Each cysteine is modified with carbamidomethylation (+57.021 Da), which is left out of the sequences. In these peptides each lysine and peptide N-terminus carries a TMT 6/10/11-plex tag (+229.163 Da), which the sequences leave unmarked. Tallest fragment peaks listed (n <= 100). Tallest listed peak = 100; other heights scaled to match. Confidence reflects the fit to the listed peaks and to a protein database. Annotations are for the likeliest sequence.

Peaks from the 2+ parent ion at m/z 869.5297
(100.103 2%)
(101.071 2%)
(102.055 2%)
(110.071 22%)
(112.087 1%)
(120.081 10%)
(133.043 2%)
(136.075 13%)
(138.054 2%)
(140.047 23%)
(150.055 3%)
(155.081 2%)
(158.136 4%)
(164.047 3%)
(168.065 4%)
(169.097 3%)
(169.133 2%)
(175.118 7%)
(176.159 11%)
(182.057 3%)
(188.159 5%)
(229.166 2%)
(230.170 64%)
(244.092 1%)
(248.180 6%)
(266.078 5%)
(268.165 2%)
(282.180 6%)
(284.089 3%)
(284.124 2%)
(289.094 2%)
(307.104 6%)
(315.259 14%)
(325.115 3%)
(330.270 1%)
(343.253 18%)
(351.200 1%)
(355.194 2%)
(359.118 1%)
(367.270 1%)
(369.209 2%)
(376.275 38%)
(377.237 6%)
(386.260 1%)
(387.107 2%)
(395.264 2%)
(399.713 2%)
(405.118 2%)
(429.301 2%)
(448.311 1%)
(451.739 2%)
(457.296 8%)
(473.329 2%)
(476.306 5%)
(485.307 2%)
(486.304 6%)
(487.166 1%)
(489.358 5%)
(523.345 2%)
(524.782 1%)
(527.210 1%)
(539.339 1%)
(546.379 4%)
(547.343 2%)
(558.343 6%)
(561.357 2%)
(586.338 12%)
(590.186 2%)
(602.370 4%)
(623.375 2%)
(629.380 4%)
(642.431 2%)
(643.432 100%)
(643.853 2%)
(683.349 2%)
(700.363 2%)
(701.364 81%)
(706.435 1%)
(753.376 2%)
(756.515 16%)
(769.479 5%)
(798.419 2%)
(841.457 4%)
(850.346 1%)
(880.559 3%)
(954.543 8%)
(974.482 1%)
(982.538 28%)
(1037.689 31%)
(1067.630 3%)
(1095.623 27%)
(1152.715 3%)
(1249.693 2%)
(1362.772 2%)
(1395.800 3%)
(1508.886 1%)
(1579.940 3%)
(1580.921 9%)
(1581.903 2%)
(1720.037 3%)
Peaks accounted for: 376.275 -> y1 | 489.358 -> y2 | 546.379 -> y3 | 643.432 -> y4 | 756.515 -> y5 | 1037.689 -> y8 | 1152.715 -> y9 | 1395.800 -> y11 | 343.253 -> b1 | 457.296 -> b2 | 586.338 -> b3 | 701.364 -> b4 | 798.419 -> b5 | 982.538 -> b7 | 1095.623 -> b8 | 1249.693 -> b10 | 1362.772 -> b11 | 683.349 -> b4-H2O | 315.259 -> a1 | 429.301 -> a2 | 558.343 -> a3 | 954.543 -> a7 | 1067.630 -> a8 | 155.081 -> PG internal | 169.097 -> PA internal | 244.092 -> NE internal | 268.165 -> LPG internal | 282.180 -> PAL internal | 284.124 -> DPA internal | 359.118 -> NED internal | 395.264 -> PALL internal | 102.055 -> immonium E | 230.170 -> intact tag
Peptide candidates:
1) INEDPALLPGIK [0.99]
PTMs: only the fixed ones; Monoisotopic mass: 1737.0442 Da; Error: +0.4 ppm; Matched intensity: 67%; Bond coverage: 10 of 11; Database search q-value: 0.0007; Neutral mass: 1737.045 Da; Order not fixed by the main ion series: A6-L7

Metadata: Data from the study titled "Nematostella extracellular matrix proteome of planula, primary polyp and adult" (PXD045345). Sample species: Nematostella vectensis. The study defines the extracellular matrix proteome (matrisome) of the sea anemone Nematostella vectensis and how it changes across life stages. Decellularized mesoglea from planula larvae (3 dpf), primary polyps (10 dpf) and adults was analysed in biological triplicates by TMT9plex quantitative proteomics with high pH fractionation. Sample details: material: decellularized mesoglea (extracellular matrix). Cleaved with trypsin. Instrument = Q Exactive.